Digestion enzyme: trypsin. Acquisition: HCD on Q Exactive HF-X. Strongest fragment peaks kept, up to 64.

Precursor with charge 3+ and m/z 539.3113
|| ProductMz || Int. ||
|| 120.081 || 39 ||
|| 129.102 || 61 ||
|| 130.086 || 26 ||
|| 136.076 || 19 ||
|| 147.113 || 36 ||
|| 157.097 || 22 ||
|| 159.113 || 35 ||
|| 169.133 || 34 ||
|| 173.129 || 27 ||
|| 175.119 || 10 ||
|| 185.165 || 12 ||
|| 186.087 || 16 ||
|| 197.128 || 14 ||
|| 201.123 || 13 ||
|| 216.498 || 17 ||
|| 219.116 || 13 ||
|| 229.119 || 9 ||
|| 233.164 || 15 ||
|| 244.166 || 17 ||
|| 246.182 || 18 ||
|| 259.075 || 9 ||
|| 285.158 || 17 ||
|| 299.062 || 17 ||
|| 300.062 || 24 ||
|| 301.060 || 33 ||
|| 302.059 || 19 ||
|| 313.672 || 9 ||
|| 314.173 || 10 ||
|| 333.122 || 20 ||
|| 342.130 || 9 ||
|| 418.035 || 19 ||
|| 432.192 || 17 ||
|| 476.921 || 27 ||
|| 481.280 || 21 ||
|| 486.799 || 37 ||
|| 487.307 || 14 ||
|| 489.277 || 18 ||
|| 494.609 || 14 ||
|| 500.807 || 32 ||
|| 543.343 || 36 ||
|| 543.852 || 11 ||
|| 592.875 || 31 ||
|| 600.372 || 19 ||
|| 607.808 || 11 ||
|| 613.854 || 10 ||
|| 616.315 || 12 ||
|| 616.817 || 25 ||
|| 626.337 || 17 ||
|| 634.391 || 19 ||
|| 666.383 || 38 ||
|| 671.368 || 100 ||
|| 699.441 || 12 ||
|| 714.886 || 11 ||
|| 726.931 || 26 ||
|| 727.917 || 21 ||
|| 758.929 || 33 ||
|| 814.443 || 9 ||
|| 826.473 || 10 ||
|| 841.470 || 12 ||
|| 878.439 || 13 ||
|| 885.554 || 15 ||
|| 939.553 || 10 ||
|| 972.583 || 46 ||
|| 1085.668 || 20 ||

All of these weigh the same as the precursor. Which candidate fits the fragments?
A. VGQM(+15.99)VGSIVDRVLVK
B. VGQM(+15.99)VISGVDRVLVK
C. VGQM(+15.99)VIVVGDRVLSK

Option B, VGQM(+15.99)VISGVDRVLVK. Matched b and y ions stand at 10 for A, 13 for B and 11 for C.

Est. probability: 99%
Identified fragments:
129.102 → a2
130.086 → y1-NH3
147.113 → y1
157.097 → b2
246.182 → y2
285.158 → b3
333.122 → int. GQM(+15.99)
432.192 → b4
486.799 → y9 2+
543.343 → y10 2+
592.875 → y11 2+
626.337 → b6-H2O
634.391 → y12-CH4SO 2+
666.383 → y12 2+
726.931 → y14-CH4SO 2+
758.929 → y14 2+
885.554 → y8
972.583 → y9
1085.668 → y10